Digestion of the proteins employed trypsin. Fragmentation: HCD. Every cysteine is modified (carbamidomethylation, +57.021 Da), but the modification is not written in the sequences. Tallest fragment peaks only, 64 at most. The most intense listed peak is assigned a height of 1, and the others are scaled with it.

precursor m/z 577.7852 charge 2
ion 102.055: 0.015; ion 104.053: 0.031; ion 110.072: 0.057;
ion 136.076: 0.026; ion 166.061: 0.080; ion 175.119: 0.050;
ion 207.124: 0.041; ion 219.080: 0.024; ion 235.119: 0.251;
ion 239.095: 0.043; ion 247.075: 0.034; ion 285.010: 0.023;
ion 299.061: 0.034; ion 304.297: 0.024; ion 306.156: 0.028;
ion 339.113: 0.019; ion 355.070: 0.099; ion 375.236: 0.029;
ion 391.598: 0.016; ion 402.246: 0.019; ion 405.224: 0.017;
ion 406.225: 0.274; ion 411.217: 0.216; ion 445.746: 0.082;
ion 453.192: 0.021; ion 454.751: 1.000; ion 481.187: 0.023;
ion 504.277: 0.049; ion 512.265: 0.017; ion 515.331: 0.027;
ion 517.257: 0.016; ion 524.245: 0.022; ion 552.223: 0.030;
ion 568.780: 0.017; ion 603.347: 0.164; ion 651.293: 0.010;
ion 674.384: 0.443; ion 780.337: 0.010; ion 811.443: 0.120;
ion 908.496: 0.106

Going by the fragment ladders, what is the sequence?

The neutral mass is 1153.556 Da for the 2+ precursor at m/z 577.7852.

In the y series, reading runs from the C-terminus and begins at water plus a proton (19.018):
y1 175.119: +156.101 = R
y3 375.236: +200.117 = a mass that would fit L/I + S, or T + V
y4 504.277: +129.041 = E
y5 603.347: +99.070 = V
y6 674.384: +71.037 = A
y7 811.443: +137.059 = H
y8 908.496: +97.053 = P
Step from the final y ion to the whole peptide (MH+): 246.07 = a mass that would fit D + M

b ladder, starting at 1.007 for a proton, read from the N-terminus:
b2 247.075: +246.068 = a mass that would fit D + M
b4 481.187: +234.112 = a mass that would fit A + Y, or F + S, or H + P
b5 552.223: +71.036 = A
b6 651.293: +99.070 = V
b7 780.337: +129.044 = E
Delta (MH+ - H2O - last b): 356.22 = an open gap

So far the sequence reads [246.068 Da]PHAVE[200.117 Da]R, with masses in place of the unread parts.

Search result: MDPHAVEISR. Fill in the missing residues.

The gap of 246.068 is MD, calculated 246.067.
The gap of 200.117 is IS, calculated 200.116.
Calculated mass 1153.555 Da; observed 1153.556 Da.

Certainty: 0.99
Ion assignments: 102.055 = imm. E, 104.053 = imm. M, 110.072 = imm. H, 175.119 = y1, 207.124 = PH-28 internal, 219.080 = a2, 235.119 = PH internal, 247.075 = b2, 306.156 = PHA internal, 375.236 = y3, 405.224 = PHAV internal, 406.225 = y7^2, 445.746 = y8-18^2, 453.192 = a4, 454.751 = y8^2, 481.187 = b4, 504.277 = y4, 512.265 = y9^2, 552.223 = b5, 568.780 = p-18^2, 603.347 = y5, 651.293 = b6, 674.384 = y6, 780.337 = b7, 811.443 = y7, 908.496 = y8